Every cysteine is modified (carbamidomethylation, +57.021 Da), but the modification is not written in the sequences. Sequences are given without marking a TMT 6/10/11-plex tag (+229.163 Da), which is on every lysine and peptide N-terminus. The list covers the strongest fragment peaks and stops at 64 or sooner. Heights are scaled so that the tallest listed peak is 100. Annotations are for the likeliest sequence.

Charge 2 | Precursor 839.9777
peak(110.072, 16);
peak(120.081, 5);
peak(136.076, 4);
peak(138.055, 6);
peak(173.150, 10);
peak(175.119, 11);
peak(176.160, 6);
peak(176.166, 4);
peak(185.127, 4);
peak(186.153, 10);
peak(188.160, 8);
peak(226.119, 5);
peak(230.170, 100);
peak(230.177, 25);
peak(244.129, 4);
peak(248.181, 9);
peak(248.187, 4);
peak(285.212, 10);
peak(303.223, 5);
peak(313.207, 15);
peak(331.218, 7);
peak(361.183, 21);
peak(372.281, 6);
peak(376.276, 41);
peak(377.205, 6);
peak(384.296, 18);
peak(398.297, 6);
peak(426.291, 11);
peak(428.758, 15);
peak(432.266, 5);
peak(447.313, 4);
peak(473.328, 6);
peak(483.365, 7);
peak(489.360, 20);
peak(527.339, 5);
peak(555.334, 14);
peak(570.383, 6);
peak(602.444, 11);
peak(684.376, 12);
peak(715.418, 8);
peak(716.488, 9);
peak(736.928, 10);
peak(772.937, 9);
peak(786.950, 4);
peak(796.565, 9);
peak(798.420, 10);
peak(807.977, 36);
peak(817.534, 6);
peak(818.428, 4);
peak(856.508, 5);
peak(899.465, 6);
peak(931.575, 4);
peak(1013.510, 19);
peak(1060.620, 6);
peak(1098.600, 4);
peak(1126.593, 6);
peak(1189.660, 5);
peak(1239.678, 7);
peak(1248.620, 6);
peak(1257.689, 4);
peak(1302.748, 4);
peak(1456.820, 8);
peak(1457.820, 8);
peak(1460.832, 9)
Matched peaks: 376.28 (y1 +K), 489.36 (y2 +L), 602.44 (y3 +I), 716.49 (y4 +N), 817.53 (y5 +T), 931.58 (y6 +N), 1060.62 (y7 +E), 1189.66 (y8 +E), 1302.75 (y9 +L), 377.21 (b1 +M[+15.9949]), 426.29 (b2-CH4SO), 555.33 (b3-CH4SO), 684.38 (b4-CH4SO), 798.42 (b5-CH4SO), 899.47 (b6-CH4SO), 1013.51 (b7-CH4SO), 1126.59 (b8-CH4SO), 1239.68 (b9-CH4SO), 807.98 (parent-CH4SO(2+)), 230.17 (whole tag)
Candidate peptides:
#1 M[+15.9949]LEENTNILK	secure
Modifications: oxidation on M1; Molecular formula: C67[13C]8H129N15[15N]2O23S; Monoisotopic mass: 1677.9377 Da; Intensity explained: 49%; Bonds covered: 9 of 9; From protein: Tropomodulin-3 (TMOD3, Q9NYL9); Residues: 308-317; Residues the ladder does not order: none

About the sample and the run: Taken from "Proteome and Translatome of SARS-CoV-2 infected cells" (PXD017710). Species of origin: Homo sapiens. Sample details: run type: fraction series; material: cells; fraction: 4. Enzyme: trypsin. Note that the data were acquired on Q Exactive HF with HCD fragmentation.